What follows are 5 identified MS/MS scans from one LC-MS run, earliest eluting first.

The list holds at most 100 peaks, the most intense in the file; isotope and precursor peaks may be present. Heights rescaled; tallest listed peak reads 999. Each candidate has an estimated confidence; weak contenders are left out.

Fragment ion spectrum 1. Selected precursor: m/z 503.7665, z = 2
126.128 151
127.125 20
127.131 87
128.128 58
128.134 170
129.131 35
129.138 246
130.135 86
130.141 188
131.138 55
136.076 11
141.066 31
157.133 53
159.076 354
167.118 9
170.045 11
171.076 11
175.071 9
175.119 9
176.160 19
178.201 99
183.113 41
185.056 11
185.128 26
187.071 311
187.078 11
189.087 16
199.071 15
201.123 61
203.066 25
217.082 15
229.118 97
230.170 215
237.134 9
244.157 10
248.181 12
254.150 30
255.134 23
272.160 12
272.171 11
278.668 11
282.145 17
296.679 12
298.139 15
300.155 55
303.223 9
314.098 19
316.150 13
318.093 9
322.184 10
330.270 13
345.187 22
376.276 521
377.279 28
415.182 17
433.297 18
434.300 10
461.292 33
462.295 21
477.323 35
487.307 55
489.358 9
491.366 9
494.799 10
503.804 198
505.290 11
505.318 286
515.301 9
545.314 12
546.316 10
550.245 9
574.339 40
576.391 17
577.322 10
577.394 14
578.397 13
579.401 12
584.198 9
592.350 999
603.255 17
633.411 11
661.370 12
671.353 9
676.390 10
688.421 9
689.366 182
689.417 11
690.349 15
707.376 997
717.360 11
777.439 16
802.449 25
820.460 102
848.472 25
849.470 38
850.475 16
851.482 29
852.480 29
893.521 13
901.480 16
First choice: DALDSEK(+229.16)
Certainty: fairly confident, 90%
Peak identities: 592.350: y3 | 707.376: y4 | 376.276: y1 | 159.076: a2 | 187.071: b2 | 129.138: tag reporter | 230.170: intact tag | 130.141: tag reporter | 689.366: y4-H2O | 128.134: tag reporter | 126.128: tag reporter | 820.460: y5 | 229.118: int(LD) | 127.131: tag reporter | 130.135: tag reporter | 201.123: int(LD-CO) | 128.128: tag reporter | 487.307: y2-H2O | 300.155: b3 | 131.138: tag reporter | 157.133: int(AL-CO) | 574.339: y3-H2O | 129.131: tag reporter | 377.279: y1 isotope | 185.128: int(AL) | 802.449: y5-H2O | 203.066: int(DS) | 345.187: y4-H2O++ | 127.125: tag reporter | 415.182: b4 | 282.145: b3-H2O | 189.087: int(SE-CO) | 690.349: y4-NH3 | 199.071: int(SE-H2O) | 298.139: int(LDS-H2O) | 217.082: int(SE) | 316.150: int(LDS) | 272.160: a3 | 185.056: int(DS-H2O) | 175.071: int(DS-CO)

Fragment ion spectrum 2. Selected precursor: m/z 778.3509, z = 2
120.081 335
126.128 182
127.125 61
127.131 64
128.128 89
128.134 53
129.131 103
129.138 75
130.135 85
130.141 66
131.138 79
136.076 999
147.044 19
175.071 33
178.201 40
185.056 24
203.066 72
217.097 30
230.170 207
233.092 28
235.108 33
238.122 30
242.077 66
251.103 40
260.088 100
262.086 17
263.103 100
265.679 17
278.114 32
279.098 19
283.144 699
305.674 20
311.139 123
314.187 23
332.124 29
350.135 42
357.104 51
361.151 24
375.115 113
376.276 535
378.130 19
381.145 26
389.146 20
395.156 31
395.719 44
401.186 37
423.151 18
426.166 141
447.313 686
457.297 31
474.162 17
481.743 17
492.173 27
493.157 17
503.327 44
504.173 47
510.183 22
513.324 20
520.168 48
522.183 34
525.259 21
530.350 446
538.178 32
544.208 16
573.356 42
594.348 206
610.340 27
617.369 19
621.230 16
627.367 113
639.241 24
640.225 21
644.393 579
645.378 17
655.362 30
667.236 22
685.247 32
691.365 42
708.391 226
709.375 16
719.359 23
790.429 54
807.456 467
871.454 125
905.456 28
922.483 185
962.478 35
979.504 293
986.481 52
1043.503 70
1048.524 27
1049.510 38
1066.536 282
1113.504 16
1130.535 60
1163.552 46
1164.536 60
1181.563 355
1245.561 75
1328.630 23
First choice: YFDSGDYNM(+15.99)AK(+229.16)
Certainty: confident, 99%
Peak identities: 136.076: imm(Y) | 283.144: a2 | 447.313: y2 | 644.393: y4-CH4SO | 376.276: y1 | 807.456: y5-CH4SO | 530.350: y3-CH4SO | 1181.563: y9-CH4SO | 120.081: imm(F) | 979.504: y7-CH4SO | 1066.536: y8-CH4SO | 708.391: y4 | 230.170: intact tag | 594.348: y3 | 922.483: y6-CH4SO | 126.128: tag reporter | 426.166: b3 | 871.454: y5 | 311.139: b2 | 375.115: int(DSGD) | 129.131: tag reporter | 260.088: int(DSG) | 263.103: int(FD) | 128.128: tag reporter | 130.135: tag reporter | 131.138: tag reporter | 129.138: tag reporter | 1245.561: y9 | 203.066: int(DS) | 1043.503: y7 | 130.141: tag reporter | 242.077: int(DSG-H2O) | 127.131: tag reporter | 127.125: tag reporter | 1130.535: y8 | 128.134: tag reporter | 986.481: y6 | 350.135: int(FDS) | 691.365: y4-NH3 | 251.103: int(DY-CO) | 235.108: int(FD-CO) | 175.071: int(DS-CO) | 278.114: int(YN) | 685.247: b6 | 332.124: int(FDS-H2O) | 185.056: int(DS-H2O) | 1328.630: y10-CH4SO | 667.236: b6-H2O | 279.098: int(DY) | 423.151: int(SGDY) | 262.086: int(NM(+15.99)) | 1113.504: y8-NH3

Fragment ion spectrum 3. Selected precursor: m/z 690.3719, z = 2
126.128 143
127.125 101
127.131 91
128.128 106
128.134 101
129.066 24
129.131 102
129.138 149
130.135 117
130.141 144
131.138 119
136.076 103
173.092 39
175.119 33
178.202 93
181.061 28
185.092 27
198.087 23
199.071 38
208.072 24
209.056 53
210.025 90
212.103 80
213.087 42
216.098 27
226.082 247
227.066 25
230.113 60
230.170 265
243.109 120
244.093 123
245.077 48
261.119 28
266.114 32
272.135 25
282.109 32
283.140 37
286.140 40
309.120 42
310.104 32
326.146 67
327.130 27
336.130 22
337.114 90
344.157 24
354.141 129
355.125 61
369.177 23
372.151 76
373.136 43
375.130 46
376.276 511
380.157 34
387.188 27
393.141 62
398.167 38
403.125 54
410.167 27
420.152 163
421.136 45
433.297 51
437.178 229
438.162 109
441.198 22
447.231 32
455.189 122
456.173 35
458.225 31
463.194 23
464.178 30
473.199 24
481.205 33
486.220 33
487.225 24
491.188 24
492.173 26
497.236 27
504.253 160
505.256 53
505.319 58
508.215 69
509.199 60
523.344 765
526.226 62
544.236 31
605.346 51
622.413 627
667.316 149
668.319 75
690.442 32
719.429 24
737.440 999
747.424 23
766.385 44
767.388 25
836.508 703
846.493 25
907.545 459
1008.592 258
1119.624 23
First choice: ENQTAVDVFK(+229.16)
Certainty: confident, 99%
Peak identities: 737.440: y4 | 523.344: y2 | 836.508: y5 | 622.413: y3 | 376.276: y1 | 907.545: y6 | 230.170: intact tag | 1008.592: y7 | 226.082: b2-H2O | 129.138: tag reporter | 130.141: tag reporter | 126.128: tag reporter | 354.141: b3-H2O | 244.093: b2 | 455.189: b4-H2O | 243.109: int(NQ) | 131.138: tag reporter | 130.135: tag reporter | 128.128: tag reporter | 129.131: tag reporter | 128.134: tag reporter | 127.125: tag reporter | 127.131: tag reporter | 212.103: int(QT-H2O) | 372.151: b3 | 526.226: b5-H2O | 355.125: b3-NH3 | 230.113: int(QT) | 286.140: int(AVD) | 173.092: int(TA) | 456.173: b4-NH3 | 544.236: b5 | 216.098: a2 | 387.188: int(TAVD) | 227.066: b2-NH3 | 719.429: y4-H2O | 473.199: b4 | 344.157: a3 | 1119.624: y8-NH3

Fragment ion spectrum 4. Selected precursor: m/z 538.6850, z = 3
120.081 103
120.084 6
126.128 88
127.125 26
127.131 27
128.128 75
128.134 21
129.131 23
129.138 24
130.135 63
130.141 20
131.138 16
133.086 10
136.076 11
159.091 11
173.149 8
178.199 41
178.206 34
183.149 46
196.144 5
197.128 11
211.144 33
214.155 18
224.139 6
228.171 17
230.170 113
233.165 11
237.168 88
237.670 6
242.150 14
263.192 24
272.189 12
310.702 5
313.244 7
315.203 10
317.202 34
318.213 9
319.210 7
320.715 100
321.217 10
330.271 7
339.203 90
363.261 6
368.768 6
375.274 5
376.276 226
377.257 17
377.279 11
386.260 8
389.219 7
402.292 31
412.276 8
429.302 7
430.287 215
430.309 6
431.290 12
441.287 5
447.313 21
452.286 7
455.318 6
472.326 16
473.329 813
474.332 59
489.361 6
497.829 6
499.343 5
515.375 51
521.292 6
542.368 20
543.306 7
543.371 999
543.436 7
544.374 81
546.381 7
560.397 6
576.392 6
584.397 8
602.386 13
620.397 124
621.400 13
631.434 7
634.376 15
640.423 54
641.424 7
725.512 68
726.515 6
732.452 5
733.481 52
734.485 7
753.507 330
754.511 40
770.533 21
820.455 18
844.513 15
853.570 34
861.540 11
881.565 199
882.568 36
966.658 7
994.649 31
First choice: (+229.16)-SLLPIQLFPK(+229.16)
Certainty: confident, 99%
Peak identities: 543.371: b3 | 473.329: y2 | 753.507: b5 | 376.276: y1 | 430.287: b2 | 881.565: b6 | 620.397: y3 | 230.170: intact tag | 120.081: imm(F) | 339.203: int(PIQ) | 237.168: y2++ | 126.128: tag reporter | 544.374: b3 isotope | 128.128: tag reporter | 725.512: a5 | 130.135: tag reporter | 474.332: y2 isotope | 640.423: b4 | 733.481: y4 | 515.375: a3 | 183.149: int(LP-CO) | 754.511: b5 isotope | 882.568: b6 isotope | 853.570: a6 | 317.202: b1 | 211.144: int(LP) | 994.649: b7 | 402.292: a2 | 127.131: tag reporter | 127.125: tag reporter | 129.138: tag reporter | 129.131: tag reporter | 128.134: tag reporter | 130.141: tag reporter | 214.155: int(IQ-CO) | 131.138: tag reporter | 844.513: y5-NH3 | 242.150: int(IQ) | 621.400: y3 isotope | 602.386: y3-H2O | 431.290: b2 isotope | 861.540: y5 | 377.279: y1 isotope | 412.276: b2-H2O | 452.286: int(LPIQ) | 389.219: int(QLF) | 641.424: b4 isotope | 966.658: a7 | 734.485: y4 isotope | 726.515: a5 isotope | 237.670: y2++ isotope | 455.318: y2-H2O | 310.702: y3++

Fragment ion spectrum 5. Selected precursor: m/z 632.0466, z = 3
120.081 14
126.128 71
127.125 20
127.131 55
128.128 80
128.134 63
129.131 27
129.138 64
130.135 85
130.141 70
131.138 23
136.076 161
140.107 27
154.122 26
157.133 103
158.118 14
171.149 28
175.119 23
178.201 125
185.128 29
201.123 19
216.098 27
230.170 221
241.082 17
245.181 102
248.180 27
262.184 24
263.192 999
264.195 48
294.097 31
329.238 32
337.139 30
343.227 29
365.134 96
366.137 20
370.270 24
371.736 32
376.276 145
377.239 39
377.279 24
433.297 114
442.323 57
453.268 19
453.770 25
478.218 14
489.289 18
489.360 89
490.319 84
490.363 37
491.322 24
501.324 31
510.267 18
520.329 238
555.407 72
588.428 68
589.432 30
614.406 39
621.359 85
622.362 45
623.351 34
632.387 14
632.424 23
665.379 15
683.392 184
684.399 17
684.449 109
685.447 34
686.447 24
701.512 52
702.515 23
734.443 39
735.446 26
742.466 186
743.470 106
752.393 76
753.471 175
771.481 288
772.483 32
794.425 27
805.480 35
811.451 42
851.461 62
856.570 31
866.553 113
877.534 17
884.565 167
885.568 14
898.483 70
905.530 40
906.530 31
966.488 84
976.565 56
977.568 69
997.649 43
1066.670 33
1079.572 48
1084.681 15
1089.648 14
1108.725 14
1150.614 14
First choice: (+229.16)-TVAIAGYALALMNK(+229.16)
Certainty: confident, 99%
Peak identities: 230.170: intact tag | 742.466: b6 | 136.076: imm(Y) | 376.276: y1 | 743.470: b6 isotope | 130.135: tag reporter | 621.359: y3 | 490.319: y2 | 128.128: tag reporter | 126.128: tag reporter | 130.141: tag reporter | 129.138: tag reporter | 128.134: tag reporter | 976.565: b8 | 127.131: tag reporter | 622.362: y3 isotope | 905.530: b7 | 734.443: y4 | 614.406: b4 | 805.480: y5 | 906.530: b7 isotope | 501.324: b3 | 129.131: tag reporter | 735.446: y4 isotope | 491.322: y2 isotope | 377.279: y1 isotope | 131.138: tag reporter | 127.125: tag reporter | 877.534: a7 | 1089.648: b9

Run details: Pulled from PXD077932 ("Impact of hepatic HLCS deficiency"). In terms of species, the sample is from Mus musculus. Sample details: run type: fraction series; material: liver; genotype: Hlcs floxed; time: 24 h fasted; tmt mix: eGFP-injected control and iCre-injected Hlcs liver knockout; fraction: 23. The sample was digested using trypsin. The measurements used Orbitrap Fusion Lumos as the mass spectrometer and HCD for fragmentation.